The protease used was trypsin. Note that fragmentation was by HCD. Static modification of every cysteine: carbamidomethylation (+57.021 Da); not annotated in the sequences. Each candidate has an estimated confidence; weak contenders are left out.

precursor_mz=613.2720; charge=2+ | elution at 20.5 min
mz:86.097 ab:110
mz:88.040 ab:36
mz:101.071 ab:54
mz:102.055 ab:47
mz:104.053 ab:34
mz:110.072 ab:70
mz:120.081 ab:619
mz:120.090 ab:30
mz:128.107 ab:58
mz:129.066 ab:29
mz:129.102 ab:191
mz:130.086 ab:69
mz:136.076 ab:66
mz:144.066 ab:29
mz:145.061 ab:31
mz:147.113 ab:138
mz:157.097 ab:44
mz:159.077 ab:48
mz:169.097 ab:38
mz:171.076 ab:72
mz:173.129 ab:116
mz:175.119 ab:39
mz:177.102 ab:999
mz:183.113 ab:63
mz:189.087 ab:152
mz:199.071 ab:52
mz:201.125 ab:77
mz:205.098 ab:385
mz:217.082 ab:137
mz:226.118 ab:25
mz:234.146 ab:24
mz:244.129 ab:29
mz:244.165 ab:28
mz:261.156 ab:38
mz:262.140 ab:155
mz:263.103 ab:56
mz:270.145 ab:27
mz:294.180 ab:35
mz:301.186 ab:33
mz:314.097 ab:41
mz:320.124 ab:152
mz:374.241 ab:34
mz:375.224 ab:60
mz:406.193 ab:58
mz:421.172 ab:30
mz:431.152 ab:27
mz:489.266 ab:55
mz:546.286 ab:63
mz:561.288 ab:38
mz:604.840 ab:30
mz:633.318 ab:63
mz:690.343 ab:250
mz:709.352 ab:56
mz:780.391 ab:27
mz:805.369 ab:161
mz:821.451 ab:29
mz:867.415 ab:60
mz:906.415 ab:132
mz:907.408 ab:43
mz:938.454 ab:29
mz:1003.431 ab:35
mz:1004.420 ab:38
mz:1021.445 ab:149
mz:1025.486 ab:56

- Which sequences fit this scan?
  1. GFDTDGSGNIDK | 99%

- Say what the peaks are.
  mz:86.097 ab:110 L/I immonium
mz:88.040 ab:36 D immonium
mz:101.071 ab:54 ?
mz:102.055 ab:47 ?
mz:104.053 ab:34 ?
mz:110.072 ab:70 ?
mz:120.081 ab:619 F immonium
mz:120.090 ab:30 ?
mz:128.107 ab:58 ?
mz:129.066 ab:29 ?
mz:129.102 ab:191 y1-H2O
mz:130.086 ab:69 y1-NH3
mz:136.076 ab:66 ?
mz:144.066 ab:29 ?
mz:145.061 ab:31 int(GS)
mz:147.113 ab:138 y1
mz:157.097 ab:44 ?
mz:159.077 ab:48 ?
mz:169.097 ab:38 ?
mz:171.076 ab:72 ?
mz:173.129 ab:116 ?
mz:175.119 ab:39 ?
mz:177.102 ab:999 a2
mz:183.113 ab:63 ?
mz:189.087 ab:152 int(DT-CO)
mz:199.071 ab:52 int(DT-H2O)
mz:201.125 ab:77 ?
mz:205.098 ab:385 b2
mz:217.082 ab:137 int(DT)
mz:226.118 ab:25 ?
mz:234.146 ab:24 ?
mz:244.129 ab:29 y2-H2O
mz:244.165 ab:28 ?
mz:261.156 ab:38 ?
mz:262.140 ab:155 y2
mz:263.103 ab:56 int(FD)
mz:270.145 ab:27 ?
mz:294.180 ab:35 ?
mz:301.186 ab:33 ?
mz:314.097 ab:41 ?
mz:320.124 ab:152 b3
mz:374.241 ab:34 ?
mz:375.224 ab:60 y3
mz:406.193 ab:58 ?
mz:421.172 ab:30 b4
mz:431.152 ab:27 ?
mz:489.266 ab:55 y4
mz:546.286 ab:63 y5
mz:561.288 ab:38 ?
mz:604.840 ab:30 ?
mz:633.318 ab:63 y6
mz:690.343 ab:250 y7
mz:709.352 ab:56 ?
mz:780.391 ab:27 ?
mz:805.369 ab:161 y8
mz:821.451 ab:29 ?
mz:867.415 ab:60 ?
mz:906.415 ab:132 y9
mz:907.408 ab:43 ?
mz:938.454 ab:29 ?
mz:1003.431 ab:35 y10-H2O
mz:1004.420 ab:38 y10-NH3
mz:1021.445 ab:149 y10
mz:1025.486 ab:56 ?

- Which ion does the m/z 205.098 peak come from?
  What appears at m/z 205.098 is b2, namely the first 2 residues (GF), charge 1+.

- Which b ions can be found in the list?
  b2, b3 and b4.